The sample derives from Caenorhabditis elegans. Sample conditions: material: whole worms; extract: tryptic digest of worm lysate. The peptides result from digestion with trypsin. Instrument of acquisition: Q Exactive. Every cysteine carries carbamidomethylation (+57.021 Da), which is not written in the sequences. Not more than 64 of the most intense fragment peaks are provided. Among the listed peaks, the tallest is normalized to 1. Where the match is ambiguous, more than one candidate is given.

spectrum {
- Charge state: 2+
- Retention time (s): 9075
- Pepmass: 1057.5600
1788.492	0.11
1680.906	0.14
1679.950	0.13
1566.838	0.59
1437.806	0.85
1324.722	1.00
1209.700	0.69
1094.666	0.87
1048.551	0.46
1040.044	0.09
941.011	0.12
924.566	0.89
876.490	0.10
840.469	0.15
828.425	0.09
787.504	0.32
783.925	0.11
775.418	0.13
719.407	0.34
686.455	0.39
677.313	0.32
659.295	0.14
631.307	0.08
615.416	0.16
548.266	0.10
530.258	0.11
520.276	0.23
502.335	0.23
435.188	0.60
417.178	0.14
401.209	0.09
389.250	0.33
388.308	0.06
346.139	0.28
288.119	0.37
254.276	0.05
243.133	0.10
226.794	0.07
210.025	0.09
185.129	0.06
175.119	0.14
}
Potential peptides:
* FSEALELDDGIHTALLTLR	0.99
Cleavages seen: 13 of 18
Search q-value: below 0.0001
From protein: Proteasome subunit alpha type-2 (pas-2, Q27488)
Location: 176-194
Precursor neutral mass: 2113.105 Da
Marked peaks: [(175.119, "y(1)"), (389.250, "y(3)"), (502.335, "y(4)"), (615.416, "y(5)"), (686.455, "y(6)"), (787.504, "y(7)"), (924.566, "y(8)"), (1094.666, "y(10)"), (1209.700, "y(11)"), (1324.722, "y(12)"), (1437.806, "y(13)"), (719.407, "y(13)²⁺"), (1566.838, "y(14)"), (783.925, "y(14)²⁺"), (1679.950, "y(15)"), (840.469, "y(15)²⁺"), (435.188, "b(4)"), (548.266, "b(5)"), (677.313, "b(6)"), (775.418, "y(14)-NH3²⁺"), (346.139, "b(3)-H2O"), (417.178, "b(4)-H2O"), (530.258, "b(5)-H2O"), (520.276, "a(5)"), (1048.551, "p-H2O²⁺"), (185.129, "internal-AL"), (243.133, "internal-LE"), (288.119, "internal-SEA")]